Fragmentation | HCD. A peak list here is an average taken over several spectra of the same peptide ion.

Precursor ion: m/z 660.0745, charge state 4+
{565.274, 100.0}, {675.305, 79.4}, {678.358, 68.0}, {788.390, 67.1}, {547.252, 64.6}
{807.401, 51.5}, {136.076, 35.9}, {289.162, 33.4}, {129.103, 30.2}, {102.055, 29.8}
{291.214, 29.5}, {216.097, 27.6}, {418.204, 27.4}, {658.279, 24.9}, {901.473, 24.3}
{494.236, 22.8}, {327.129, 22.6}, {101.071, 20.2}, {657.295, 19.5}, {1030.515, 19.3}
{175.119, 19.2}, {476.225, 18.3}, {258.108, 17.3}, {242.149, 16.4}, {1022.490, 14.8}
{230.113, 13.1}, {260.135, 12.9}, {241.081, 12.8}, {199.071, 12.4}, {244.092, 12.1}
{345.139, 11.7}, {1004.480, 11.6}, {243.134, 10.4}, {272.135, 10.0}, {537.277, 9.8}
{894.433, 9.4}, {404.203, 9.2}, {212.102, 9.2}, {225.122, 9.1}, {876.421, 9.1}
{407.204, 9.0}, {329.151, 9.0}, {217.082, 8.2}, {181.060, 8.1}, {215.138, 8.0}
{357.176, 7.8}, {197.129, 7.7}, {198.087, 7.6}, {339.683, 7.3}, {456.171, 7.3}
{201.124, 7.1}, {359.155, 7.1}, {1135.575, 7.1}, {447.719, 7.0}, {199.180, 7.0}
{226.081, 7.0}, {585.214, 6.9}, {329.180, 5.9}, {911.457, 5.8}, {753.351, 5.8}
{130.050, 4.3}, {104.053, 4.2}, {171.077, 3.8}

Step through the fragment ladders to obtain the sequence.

The precursor appears at m/z 660.0745 with charge 4+; its neutral mass is 2636.269 Da.

y-ion ladder, read starting at the C-terminus, from H2O plus a proton (19.018):
y1 175.119: +156.101 = R
y2 289.162: +114.043 = N
y3 418.204: +129.042 = E
y4 547.252: +129.048 = E
y5 675.305: +128.053 = Q
y6 788.390: +113.085 = L/I
y7 901.473: +113.083 = L/I
y8 1030.515: +129.042 = E
Beyond the last y ion, up to the whole peptide (MH+): 1606.76 = residues not identified by this step

The b ions, taken from the N-terminus, build up from a proton (1.007):
b1 260.135: +259.128 = D with the terminal +144.10
b2 407.204: +147.069 = F
b3 494.236: +87.032 = S
b4 565.274: +71.038 = A
b5 678.358: +113.084 = L/I
b6 807.401: +129.043 = E
b7 894.433: +87.032 = S
b8 1022.490: +128.057 = Q
b9 1135.575: +113.085 = L/I

Across the two ladders, b 1135.575 to the complement of y 1030.515: 472.19 = residues not identified by this step

Sequence with mass gaps: (itraq4)-DFSALESQL[gap 472.19]ELLQEENR. I and L are not distinguished.

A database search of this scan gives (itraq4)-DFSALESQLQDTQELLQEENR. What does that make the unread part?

472.19 Da is QDTQ, whose residues add up to 472.192.
Total: 2636.269 Da calculated, 2636.269 Da from the precursor.

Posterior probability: 0.99
Ions assigned:
175.119  y1
289.162  y2
418.204  y3
547.252  y4
675.305  y5
788.390  y6
901.473  y7
1030.515  y8
260.135  b1
407.204  b2
494.236  b3
565.274  b4
678.358  b5
807.401  b6
894.433  b7
1022.490  b8
1135.575  b9
272.135  y2-NH3
657.295  y5-H2O
658.279  y5-NH3
329.151  y5-H2O(2+)
476.225  b3-H2O
876.421  b7-H2O
1004.480  b8-H2O
537.277  a4
198.087  int SQ-H2O
199.071  int ES-H2O
212.102  int TQ-H2O
215.138  int LE-CO
216.097  int SQ
217.082  int ES
225.122  int LE-H2O
230.113  int TQ
242.149  int QL
243.134  int LE
244.092  int QD
258.108  int QE
327.129  int ESQ-H2O
329.180  int SQL
345.139  int ESQ
357.176  int LQD
359.155  int TQE
101.071  immonium Q
102.055  immonium E